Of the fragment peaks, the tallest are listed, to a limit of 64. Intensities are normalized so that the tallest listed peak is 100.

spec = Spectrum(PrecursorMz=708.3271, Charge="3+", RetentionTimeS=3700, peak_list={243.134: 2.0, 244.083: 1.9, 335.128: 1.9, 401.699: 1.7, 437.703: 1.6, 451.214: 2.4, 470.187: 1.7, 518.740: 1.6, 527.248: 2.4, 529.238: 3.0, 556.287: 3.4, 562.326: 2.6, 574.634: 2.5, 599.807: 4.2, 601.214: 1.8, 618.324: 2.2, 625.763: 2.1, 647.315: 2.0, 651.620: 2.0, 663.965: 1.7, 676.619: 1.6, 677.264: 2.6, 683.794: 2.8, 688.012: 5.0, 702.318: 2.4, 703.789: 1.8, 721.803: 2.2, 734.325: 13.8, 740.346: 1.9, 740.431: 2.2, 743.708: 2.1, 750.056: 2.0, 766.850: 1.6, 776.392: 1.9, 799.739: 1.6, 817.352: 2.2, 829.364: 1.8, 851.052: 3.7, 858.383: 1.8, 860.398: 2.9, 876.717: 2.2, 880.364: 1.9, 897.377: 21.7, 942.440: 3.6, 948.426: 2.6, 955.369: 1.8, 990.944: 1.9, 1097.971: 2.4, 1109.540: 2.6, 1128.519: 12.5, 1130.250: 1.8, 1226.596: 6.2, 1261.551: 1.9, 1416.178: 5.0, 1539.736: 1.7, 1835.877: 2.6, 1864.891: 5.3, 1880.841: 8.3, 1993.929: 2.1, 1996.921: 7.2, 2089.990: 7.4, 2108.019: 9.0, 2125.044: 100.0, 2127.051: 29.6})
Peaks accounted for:
| m/z | ion |
|---|---|
| 734.325 | y7 |
| 897.377 | y8 +Y |
| 527.248 | y10++ +GV |
| 1880.841 | y17 |
| 1993.929 | y18 +L |
| 243.134 | b2 +EL |
| 1226.596 | b11 |
| 880.364 | y8-NH3 |
| 1109.540 | b10-H2O |
| 702.318 | precursor-H2O+++ |
Shortlist:
  ELGLREENEGVYN[+0.9840]GSWGGR (weak)
Measured neutral mass: 2121.959 Da

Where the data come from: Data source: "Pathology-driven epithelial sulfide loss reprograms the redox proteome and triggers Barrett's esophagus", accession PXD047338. The sample under study is from Homo sapiens. The sample: material: esophageal biopsy. The peptides result from digestion with trypsin. The experiment used timsTOF Pro 2 as its mass spectrometer.